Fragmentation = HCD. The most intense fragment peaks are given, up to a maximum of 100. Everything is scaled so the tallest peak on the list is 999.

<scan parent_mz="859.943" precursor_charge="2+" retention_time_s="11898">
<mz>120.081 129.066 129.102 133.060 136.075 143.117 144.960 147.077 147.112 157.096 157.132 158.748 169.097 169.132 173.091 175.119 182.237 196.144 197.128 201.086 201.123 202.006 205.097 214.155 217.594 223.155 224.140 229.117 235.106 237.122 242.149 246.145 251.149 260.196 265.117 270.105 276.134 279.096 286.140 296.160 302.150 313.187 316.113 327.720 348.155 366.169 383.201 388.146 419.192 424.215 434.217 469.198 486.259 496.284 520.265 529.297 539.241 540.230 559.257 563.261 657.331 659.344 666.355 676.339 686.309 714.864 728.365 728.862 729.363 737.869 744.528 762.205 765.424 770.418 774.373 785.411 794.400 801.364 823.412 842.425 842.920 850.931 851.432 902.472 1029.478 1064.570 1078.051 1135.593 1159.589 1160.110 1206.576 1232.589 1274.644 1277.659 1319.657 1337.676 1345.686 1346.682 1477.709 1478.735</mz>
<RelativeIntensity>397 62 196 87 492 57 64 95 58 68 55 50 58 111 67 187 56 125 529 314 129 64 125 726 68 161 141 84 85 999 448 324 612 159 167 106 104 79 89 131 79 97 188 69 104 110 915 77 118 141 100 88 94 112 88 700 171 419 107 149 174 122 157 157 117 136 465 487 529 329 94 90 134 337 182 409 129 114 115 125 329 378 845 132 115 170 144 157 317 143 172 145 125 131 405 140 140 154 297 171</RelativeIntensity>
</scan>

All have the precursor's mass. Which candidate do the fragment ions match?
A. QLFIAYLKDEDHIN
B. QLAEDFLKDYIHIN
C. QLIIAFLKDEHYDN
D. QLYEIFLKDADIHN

B = QLAEDFLKDYIHIN. Matched b and y ion counts: 5 for A, 11 for B, 3 for C and 5 for D.

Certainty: 99%
Ion assignments: 133.060 [y1]; 246.145 [y2]; 383.201 [y3]; 496.284 [y4]; 659.344 [y5]; 774.373 [y6]; 902.472 [y7]; 1277.659 [y10]; 1477.709 [y12]; 242.149 [b2]; 313.187 [b3]; 229.117 [y2-NH3]; 366.169 [y3-NH3]; 224.140 [b2-H2O]; 296.160 [b3-NH3]; 424.215 [b4-H2O]; 539.241 [b5-H2O]; 540.230 [b5-NH3]; 686.309 [b6-H2O]; 1206.576 [b10-NH3]; 1319.657 [b11-NH3]; 728.365 [b12-H2O^2]; 728.862 [b12-NH3^2]; 785.411 [b13-NH3^2]; 214.155 [a2]; 850.931 [precursor-H2O^2]; 851.432 [precursor-NH3^2]; 173.091 [internal AE-CO]; 201.086 [internal AE]; 223.155 [internal IH-CO]; 251.149 [internal IH]; 279.096 [internal DY]; 316.113 [internal AED]; 120.081 [immonium F]; 136.075 [immonium Y]; 729.363 [b12-NH3^2 13C]